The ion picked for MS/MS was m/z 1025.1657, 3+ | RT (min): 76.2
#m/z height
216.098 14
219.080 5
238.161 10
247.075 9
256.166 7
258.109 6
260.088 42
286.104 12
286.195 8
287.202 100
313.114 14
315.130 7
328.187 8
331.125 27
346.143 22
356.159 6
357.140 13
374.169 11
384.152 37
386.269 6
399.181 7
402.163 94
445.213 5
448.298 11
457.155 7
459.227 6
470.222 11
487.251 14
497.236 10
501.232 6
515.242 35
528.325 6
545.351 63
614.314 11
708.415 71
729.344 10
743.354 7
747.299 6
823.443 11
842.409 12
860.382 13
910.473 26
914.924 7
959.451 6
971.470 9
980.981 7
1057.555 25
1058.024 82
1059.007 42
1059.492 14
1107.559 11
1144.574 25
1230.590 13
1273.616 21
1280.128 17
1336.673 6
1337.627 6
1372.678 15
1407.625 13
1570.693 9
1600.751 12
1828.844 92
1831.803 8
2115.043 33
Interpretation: SGDAAIVDMVPGK[+4.0251]PMC[+125.0477]VESFSDYPPLGR[+6.0201]
How sure: 90%
Peak labels: 238.161 -> y2+ | 448.298 -> y4+ | 545.351 -> y5+ | 708.415 -> y6+ | 823.443 -> y7+ | 910.473 -> y8+ | 1057.555 -> y9+ | 1144.574 -> y10+ | 1273.616 -> y11+ | 1372.678 -> y12+ | 1600.751 -> y13+ | 1828.844 -> y15+ | 914.924 -> y15++ | 980.981 -> y16++ | 2115.043 -> y18+ | 1058.024 -> y18++ | 1107.559 -> y19++ | 1230.590 -> y21++ | 1280.128 -> y22++ | 1336.673 -> y23++ | 260.088 -> b3+ | 331.125 -> b4+ | 402.163 -> b5+ | 515.242 -> b6+ | 614.314 -> b7+ | 729.344 -> b8+ | 860.382 -> b9+ | 959.451 -> b10+ | 528.325 -> y5-NH3+ | 313.114 -> b4-H2O+ | 384.152 -> b5-H2O+ | 497.236 -> b6-H2O+ | 374.169 -> a5+ | 487.251 -> a6+ | 219.080 -> int DM-CO | 247.075 -> int DM | 256.166 -> int AAI | 258.109 -> int DAA | 287.202 -> int PGK[+4.0251] | 315.130 -> int GDAA | 328.187 -> int IVD | 346.143 -> int VDM | 386.269 -> int VPGK[+4.0251] | 445.213 -> int VDMV | 457.155 -> int PMC[+125.0477] | 459.227 -> int IVDM | 743.354 -> int PGK[+4.0251]PMC[+125.0477]

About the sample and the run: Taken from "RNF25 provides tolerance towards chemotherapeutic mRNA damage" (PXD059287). The sample was taken from Homo sapiens. Conditions of this sample: strain: HAP1; material: cells; dose: 5 µM; time: 4 hours; extract: diGly (ubiquitin remnant) peptide enrichment. Digestion: trypsin. These are HCD spectra acquired on Q Exactive Plus.